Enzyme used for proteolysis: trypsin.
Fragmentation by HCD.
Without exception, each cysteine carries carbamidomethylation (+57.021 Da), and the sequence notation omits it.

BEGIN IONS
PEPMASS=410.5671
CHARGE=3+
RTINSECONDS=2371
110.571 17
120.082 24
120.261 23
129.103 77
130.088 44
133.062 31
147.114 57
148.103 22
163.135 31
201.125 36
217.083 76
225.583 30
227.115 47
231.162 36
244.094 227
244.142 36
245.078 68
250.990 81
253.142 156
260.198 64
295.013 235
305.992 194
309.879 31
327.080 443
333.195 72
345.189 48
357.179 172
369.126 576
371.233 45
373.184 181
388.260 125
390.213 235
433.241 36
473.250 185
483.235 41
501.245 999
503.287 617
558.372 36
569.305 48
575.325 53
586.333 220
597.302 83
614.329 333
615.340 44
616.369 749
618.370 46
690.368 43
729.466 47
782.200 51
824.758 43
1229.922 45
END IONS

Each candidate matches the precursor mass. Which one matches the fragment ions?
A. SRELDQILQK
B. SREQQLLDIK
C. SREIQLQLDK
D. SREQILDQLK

SREQILDQLK, labeled D.

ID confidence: high
Assignments:
501.245 b4
616.369 y5
503.287 y4
614.329 b5
244.094 int(DQ)
586.333 a5
473.250 a4
373.184 b3
357.179 int(LDQ)
388.260 y3
597.302 b5-17
129.103 y1-18
260.198 y2
147.114 y1
345.189 a3
729.466 y6
227.115 b2-17
371.233 y3-17
130.088 y1-17
483.235 b4-18
244.142 b2